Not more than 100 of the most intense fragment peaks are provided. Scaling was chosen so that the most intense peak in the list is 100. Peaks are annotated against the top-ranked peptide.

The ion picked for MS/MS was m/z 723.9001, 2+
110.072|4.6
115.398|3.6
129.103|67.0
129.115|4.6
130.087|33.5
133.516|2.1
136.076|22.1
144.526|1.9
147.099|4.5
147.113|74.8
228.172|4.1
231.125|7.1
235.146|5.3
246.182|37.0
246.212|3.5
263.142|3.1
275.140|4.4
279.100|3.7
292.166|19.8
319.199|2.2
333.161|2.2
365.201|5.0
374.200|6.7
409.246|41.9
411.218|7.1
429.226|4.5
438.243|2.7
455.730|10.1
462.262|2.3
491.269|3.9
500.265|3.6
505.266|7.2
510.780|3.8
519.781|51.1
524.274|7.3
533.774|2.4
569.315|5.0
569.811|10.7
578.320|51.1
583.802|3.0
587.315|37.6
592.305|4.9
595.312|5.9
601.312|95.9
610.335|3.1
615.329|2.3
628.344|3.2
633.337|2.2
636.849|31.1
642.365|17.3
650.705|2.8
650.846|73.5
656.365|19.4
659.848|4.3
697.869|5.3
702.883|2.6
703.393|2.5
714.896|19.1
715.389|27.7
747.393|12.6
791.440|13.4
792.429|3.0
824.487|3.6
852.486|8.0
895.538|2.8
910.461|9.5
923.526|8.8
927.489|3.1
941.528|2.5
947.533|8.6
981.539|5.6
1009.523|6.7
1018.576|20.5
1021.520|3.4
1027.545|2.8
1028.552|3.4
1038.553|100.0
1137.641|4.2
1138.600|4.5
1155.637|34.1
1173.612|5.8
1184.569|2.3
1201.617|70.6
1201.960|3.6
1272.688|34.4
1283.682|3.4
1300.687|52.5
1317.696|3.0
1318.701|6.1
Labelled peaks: y1 147.113, y2 246.182, y3 409.246, y4 524.274, y5 595.312, y7 791.440, y8 947.533, y9 1018.576, y10 1155.637, y10(2+) 578.320, y11(2+) 642.365, b2 292.166, b3 429.226, b4 500.265, b5 656.365, b7 852.486, b8 923.526, b8(2+) 462.262, b9 1038.553, b9(2+) 519.781, b10 1201.617, b10(2+) 601.312, b11 1300.687, b11(2+) 650.846, y1-H2O 129.103, y1-NH3 130.087, y2-H2O 228.172, y10-NH3 1138.600, y10-H2O(2+) 569.315, y10-NH3(2+) 569.811, b2-NH3 275.140, b3-H2O 411.218, b9-NH3 1021.520, b9-H2O(2+) 510.780, b10-H2O(2+) 592.305, a7 824.487, a11 1272.688, precursor-H2O(2+) 714.896, precursor-NH3(2+) 715.389, YV-CO internal 235.146, YV internal 263.142, DY internal 279.100, imm H 110.072, imm R 129.115, imm Y 136.076
Hits:
1. YKHARPVADYVK - 0.99
Mods: none
Molecular formula: C67H103N19O17
Calculated monoisotopic mass: 1445.7779 Da
Mass error: +5.3 ppm
Backbone bonds with an ion: 10 of 11
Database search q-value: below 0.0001
Measured neutral mass: 1445.786 Da
Stretches of unproven order: P6-V7

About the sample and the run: Mid-exponential cells pelleted, sonicated, reduced (DTT), urea-denatured, acrylamide-alkylated, protein aggregation capture on magnetic beads, on-bead trypsin digestion, C8 cleanup; label-free nLC-MS/MS on Orbitrap Exploris 480. Sample conditions: material: cells; genotype: wild type; treatment: electron donor: methanol; dose: 20 mM; medium: sulfate basal medium with cobalt and vitamin B12; time: mid-exponential phase. For digestion, trypsin was used. The fragmentation method was HCD, and the measurements were made on Orbitrap Exploris 480.